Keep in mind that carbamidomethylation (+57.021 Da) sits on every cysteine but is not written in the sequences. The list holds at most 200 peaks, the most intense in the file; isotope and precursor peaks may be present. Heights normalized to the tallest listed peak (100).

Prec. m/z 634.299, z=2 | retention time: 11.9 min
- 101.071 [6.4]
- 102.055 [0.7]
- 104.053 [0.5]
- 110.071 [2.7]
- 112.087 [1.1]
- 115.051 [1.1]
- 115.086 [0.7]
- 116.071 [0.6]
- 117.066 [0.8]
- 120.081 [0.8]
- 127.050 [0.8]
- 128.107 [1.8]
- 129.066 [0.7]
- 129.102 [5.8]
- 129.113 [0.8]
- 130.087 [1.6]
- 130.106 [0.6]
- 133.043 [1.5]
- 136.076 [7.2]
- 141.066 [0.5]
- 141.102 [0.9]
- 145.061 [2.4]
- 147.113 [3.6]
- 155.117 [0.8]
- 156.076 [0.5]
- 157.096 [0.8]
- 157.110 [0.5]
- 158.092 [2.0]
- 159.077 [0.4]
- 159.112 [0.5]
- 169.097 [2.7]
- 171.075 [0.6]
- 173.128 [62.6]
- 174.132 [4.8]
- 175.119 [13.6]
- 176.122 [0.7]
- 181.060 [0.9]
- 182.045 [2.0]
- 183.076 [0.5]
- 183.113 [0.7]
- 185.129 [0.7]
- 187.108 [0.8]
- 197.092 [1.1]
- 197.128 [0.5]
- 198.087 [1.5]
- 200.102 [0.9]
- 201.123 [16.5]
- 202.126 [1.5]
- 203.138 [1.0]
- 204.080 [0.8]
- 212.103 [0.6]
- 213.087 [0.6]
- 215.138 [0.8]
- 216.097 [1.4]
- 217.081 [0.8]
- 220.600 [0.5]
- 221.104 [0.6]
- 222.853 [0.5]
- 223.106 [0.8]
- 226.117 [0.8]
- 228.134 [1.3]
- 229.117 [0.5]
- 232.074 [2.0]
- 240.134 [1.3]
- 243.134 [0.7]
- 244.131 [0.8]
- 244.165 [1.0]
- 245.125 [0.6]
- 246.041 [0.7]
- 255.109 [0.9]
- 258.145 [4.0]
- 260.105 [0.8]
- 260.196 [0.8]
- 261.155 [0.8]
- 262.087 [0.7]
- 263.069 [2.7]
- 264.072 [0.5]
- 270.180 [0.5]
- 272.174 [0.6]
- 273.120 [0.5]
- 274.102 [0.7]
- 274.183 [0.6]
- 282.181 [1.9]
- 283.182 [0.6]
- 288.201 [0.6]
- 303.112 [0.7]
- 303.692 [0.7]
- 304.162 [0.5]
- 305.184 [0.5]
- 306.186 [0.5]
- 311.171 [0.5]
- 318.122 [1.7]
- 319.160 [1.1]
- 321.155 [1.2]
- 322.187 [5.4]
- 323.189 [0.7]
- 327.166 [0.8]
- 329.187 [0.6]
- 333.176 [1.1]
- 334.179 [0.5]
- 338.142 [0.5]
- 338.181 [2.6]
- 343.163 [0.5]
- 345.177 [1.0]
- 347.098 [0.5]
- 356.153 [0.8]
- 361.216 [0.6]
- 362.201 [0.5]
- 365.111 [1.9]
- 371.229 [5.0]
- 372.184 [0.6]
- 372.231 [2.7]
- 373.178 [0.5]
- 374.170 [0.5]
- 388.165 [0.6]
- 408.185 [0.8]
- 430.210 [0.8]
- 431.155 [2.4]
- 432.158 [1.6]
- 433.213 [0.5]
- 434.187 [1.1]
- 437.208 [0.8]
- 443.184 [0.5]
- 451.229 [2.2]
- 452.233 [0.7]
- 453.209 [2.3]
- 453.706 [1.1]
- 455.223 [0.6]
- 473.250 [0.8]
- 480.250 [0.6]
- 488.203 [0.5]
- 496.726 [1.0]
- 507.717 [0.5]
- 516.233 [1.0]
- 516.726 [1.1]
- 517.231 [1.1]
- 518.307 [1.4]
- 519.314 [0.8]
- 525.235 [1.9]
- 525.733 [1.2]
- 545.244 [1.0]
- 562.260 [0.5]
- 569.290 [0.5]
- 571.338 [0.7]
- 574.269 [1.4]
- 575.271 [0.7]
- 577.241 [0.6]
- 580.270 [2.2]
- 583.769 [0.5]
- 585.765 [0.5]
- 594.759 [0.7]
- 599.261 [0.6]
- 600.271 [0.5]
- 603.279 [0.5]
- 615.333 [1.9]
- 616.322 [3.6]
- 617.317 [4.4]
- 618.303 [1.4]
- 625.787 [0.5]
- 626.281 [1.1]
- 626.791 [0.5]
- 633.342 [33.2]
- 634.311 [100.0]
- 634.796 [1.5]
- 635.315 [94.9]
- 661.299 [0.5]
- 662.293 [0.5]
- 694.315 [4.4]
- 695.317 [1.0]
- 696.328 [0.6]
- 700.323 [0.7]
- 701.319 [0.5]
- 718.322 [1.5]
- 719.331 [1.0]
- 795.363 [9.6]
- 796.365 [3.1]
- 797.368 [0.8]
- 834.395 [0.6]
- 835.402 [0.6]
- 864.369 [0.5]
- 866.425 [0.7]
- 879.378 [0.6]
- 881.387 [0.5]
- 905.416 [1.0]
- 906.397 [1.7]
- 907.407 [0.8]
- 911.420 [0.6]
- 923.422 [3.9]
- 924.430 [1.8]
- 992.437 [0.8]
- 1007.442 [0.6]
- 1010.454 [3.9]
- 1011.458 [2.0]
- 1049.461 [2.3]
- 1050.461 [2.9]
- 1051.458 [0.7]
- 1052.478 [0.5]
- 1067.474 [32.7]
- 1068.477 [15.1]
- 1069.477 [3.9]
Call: TVGSQTNEEFR
ID confidence: 99%
Mods: none
Chemical formula: C52H82N16O21
Explained intensity: 40%
Ions assigned: 101.071 immonium Q | 102.055 immonium E | 112.087 immonium R-NH3 | 117.066 int. GS-CO | 120.081 immonium F | 127.050 int. GS-H2O | 129.102 int. VG-CO | 129.113 immonium R | 130.106 int. VG-CO isotope | 145.061 int. GS | 157.096 int. VG | 157.110 y1-H2O | 158.092 y1-NH3 | 173.128 a2 | 174.132 a2 isotope | 175.119 y1 | 176.122 y1 isotope | 183.113 b2-H2O | 198.087 int. SQ-H2O | 201.123 b2 | 202.126 b2 isotope | 216.097 int. SQ | 226.117 int. VGS-H2O | 240.134 b3-H2O | 244.131 int. VGS | 255.109 int. GSQ-H2O | 258.145 b3 | 273.120 int. GSQ | 322.187 y2 | 323.189 y2 isotope | 327.166 b4-H2O | 345.177 b4 | 451.229 y3 | 452.233 y3 isotope | 453.209 y7-H2O(2+) | 455.223 b5-H2O | 496.726 y8-H2O(2+) | 525.235 y9-H2O(2+) | 525.733 y9-H2O(2+) isotope | 562.260 y4-H2O | 580.270 y4 | 583.769 y10(2+) | 625.787 precursor-NH3(2+) | 694.315 y5 | 695.317 y5 isotope | 795.363 y6 | 796.365 y6 isotope | 797.368 y6 2nd isotope | 905.416 y7-H2O | 906.397 y7-NH3 | 907.407 y7-NH3 isotope | 923.422 y7 | 924.430 y7 isotope | 992.437 y8-H2O | 1010.454 y8 | 1011.458 y8 isotope | 1049.461 y9-H2O | 1050.461 y9-H2O isotope | 1051.458 y9-H2O 2nd isotope | 1067.474 y9 | 1068.477 y9 isotope | 1069.477 y9 2nd isotope

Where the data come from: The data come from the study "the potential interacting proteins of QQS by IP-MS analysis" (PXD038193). The sample was sourced from Arabidopsis thaliana. The sample: material: anthers; time: flower stage 12-15; genotype: wild type; extract: anti-FLAG immunoprecipitation. Peptides were generated by digestion with trypsin. Run on LTQ, fragmented with HCD.